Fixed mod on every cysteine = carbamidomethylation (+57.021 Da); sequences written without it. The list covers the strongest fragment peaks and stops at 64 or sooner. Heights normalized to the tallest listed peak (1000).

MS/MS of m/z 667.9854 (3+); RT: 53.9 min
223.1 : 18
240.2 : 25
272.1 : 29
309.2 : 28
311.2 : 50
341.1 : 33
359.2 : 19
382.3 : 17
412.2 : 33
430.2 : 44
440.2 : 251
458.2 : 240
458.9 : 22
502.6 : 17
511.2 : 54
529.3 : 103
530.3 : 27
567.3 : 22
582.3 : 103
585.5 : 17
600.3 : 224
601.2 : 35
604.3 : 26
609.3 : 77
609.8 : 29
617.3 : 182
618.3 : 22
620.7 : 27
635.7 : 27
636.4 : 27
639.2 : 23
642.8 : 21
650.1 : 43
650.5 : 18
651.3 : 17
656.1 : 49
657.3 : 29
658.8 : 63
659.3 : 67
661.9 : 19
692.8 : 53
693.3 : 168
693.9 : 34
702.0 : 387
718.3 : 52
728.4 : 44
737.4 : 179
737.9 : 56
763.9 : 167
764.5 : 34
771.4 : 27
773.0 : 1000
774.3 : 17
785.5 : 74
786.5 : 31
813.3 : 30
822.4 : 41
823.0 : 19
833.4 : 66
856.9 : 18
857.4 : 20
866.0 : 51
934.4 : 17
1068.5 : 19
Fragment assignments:
617.3	y5
309.2	y5++
718.3	y6
833.4	y7
609.3	y10++
702.0	y12++
737.4	y13++
773.0	y14++
822.4	y15++
866.0	y16++
272.1	b3
359.2	b4
458.2	b5
529.3	b6
785.5	b9
1068.5	b11
642.8	b13++
763.9	y14-H2O++
341.1	b4-H2O
440.2	b5-H2O
511.2	b6-H2O
582.3	b7-H2O
430.2	a5
600.3	b7 or y5-NH3
530.3	b6 M+1
618.3	y5 M+1
786.5	b9 M+1
Rank 1: AAESVAAGKPWTDTPESER
Est. probability: 0.99
Competing matches: none
Share of listed intensity explained: 74%
Cleavages seen: 10 of 18
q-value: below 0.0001
Protein: Malonyl-CoA:ACP transacylase (MAT) domain-containing protein (AB1Y20_014142, A0AB34IFB6)
Location: 146-164
Species: Prymnesium parvum
Precursor neutral mass: 2000.934 Da
Stretches of unproven order: A1-E3, G8-K9, P10-W11, P15-R19

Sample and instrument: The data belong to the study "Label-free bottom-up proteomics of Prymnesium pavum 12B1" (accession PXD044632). Sample source (organism): Prymnesium parvum. Sample conditions: strain: 12B1; material: lyophilized cell pellet; extract: tryptic peptides (urea/SDS lysate). Proteolysis was carried out with trypsin. Acquired on Orbitrap Fusion with CID. The fragment scans are low resolution (about ±0.5 m/z).